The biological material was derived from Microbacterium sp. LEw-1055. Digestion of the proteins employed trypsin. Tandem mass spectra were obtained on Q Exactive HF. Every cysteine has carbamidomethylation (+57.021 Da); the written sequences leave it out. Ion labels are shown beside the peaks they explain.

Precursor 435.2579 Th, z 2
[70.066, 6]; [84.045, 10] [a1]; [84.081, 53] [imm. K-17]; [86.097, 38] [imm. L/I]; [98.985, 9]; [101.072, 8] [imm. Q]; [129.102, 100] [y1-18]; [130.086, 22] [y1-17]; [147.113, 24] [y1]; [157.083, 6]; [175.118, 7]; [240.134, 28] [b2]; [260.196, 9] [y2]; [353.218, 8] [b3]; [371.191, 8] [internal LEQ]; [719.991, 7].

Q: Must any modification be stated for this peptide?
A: Yes, cyclisation to pyroglutamate on the N-terminus.

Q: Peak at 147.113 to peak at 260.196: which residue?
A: The spacing of 113.083 matches leucine or isoleucine (L/I), whose residue mass is 113.084.

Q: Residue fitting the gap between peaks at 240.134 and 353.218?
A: That is a gap of 113.084, so it matches leucine or isoleucine (L/I) (residue mass 113.084).

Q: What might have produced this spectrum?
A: [Gln->pyro-Glu]-QKLEQLK
Conf.: 99%

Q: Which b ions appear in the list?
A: b2 and b3.